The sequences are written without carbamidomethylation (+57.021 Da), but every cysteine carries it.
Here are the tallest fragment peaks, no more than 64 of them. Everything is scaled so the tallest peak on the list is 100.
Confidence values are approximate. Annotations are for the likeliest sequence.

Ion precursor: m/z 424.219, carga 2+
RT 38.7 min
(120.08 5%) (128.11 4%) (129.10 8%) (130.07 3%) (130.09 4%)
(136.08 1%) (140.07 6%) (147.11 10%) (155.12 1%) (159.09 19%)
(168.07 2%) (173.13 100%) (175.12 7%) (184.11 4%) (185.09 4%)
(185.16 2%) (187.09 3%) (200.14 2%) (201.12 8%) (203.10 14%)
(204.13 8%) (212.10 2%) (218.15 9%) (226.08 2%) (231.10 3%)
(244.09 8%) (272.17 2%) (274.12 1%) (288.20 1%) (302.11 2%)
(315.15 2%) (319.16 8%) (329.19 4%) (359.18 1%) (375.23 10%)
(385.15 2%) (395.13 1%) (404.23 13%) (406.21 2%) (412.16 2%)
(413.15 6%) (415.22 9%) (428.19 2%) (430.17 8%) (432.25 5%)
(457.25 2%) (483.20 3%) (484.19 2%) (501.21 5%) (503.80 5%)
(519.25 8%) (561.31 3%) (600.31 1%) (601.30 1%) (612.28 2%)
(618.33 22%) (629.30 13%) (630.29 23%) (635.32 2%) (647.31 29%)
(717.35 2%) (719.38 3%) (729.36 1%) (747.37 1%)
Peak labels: 147.11 y1 +K, 218.15 y2 +A, 404.23 y3 +W, 519.25 y4 +D, 647.31 y5 +Q, 201.12 b2 +SI, 630.29 b5 +QDW, 129.10 y1-H2O, 130.09 y1-NH3, 200.14 y2-H2O, 629.30 y5-H2O, 315.15 y5-H2O 2+, 612.28 b5-H2O, 173.13 a2, 244.09 int QD, 274.12 int DW-CO, 302.11 int DW, 430.17 int QDW, 501.21 int QDWA, 159.09 imm W
Rank 1: SIQDWAK
How sure: confident, 98%
Modifications: none
Elemental formula: C38H58N10O12
Calculated mass: 846.4236 Da
Explained intensity: 61%
Bonds covered: 5 of 6
Organism: Homo sapiens
Termini: one end was not made by the enzyme

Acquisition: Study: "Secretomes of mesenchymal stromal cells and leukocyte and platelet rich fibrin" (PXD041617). The biological source of the sample is Homo sapiens. The sample: material: L-PRF conditioned medium; extract: conditioned medium, 3 kDa ultrafiltration. Cleaved with trypsin. Data were collected with HCD fragmentation on LTQ Orbitrap Elite.